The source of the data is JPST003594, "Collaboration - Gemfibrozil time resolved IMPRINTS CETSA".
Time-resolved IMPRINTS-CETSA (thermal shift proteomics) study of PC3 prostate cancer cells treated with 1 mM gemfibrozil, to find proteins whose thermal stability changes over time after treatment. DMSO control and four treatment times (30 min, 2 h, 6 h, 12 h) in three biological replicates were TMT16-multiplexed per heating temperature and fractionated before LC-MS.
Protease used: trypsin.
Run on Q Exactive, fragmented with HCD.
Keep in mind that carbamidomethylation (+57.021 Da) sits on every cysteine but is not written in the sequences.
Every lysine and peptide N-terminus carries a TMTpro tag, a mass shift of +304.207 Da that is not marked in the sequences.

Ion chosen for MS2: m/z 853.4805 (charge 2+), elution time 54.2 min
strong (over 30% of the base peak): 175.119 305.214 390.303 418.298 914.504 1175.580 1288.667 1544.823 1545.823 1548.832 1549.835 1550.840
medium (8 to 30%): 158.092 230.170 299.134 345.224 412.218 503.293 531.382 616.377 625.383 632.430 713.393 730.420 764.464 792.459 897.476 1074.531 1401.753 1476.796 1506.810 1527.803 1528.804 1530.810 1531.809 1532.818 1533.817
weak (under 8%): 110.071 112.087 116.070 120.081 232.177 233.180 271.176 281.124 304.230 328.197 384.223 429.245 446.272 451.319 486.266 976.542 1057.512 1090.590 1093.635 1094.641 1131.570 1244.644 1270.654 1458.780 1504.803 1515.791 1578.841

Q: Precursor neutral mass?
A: M = (m/z − 1.00728) × 2 = 1704.946 Da.

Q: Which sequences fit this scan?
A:
* ILTCPSNLGTGLR (0.99)

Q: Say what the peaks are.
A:
mz,ion
112.087,immonium R-NH3
158.092,y1-NH3
175.119,y1
271.176,y2-NH3
281.124,internal PSN-H2O
299.134,internal PSN
305.214,tag ion
328.197,y3-NH3
345.224,y3
390.303,a1
412.218,internal PSNL
418.298,b1
429.245,y4-NH3
446.272,y4
486.266,y5-NH3
503.293,y5
531.382,b2
616.377,y6
632.430,b3
713.393,y7-NH3
730.420,y7
764.464,a4
792.459,b4
897.476,y9-NH3
914.504,y9
976.542,b6
1057.512,y10-NH3
1074.531,y10
1090.590,b7
1175.580,y11
1270.654,y12-H2O
1288.667,y12

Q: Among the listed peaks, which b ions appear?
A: b1, b2, b3, b4, b6 and b7.